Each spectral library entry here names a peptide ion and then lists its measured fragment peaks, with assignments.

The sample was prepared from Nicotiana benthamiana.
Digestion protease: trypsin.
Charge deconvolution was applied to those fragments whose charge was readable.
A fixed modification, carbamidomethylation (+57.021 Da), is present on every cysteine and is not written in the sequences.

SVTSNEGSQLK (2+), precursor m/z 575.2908
> 129.10 216 = y1-H2O;
> 147.11 287 = y1;
> 158.09 374;
> 159.11 3003 = a2;
> 173.13 733;
> 175.12 2768;
> 187.11 1319 = b2;
> 190.05 441;
> 201.12 430;
> 218.15 322;
> 230.11 395;
> 257.16 612;
> 283.14 304;
> 288.15 233 = b3;
> 301.15 209;
> 302.15 292;
> 328.20 275;
> 329.20 428;
> 355.20 280;
> 356.20 444;
> 358.16 208;
> 382.21 193;
> 384.19 314;
> 401.22 448;
> 497.29 422;
> 531.31 1576;
> 539.32 304;
> 540.29 1122;
> 541.28 314;
> 557.32 10000;
> 558.31 7035;
> 627.34 240;
> 628.35 299;
> 661.35 481 = y6;
> 775.39 671 = y7;
> 849.41 210;
> 862.43 928 = y8;
> 948.48 637;
> 959.49 232;
> 963.47 2596 = y9
Est. probability: 99%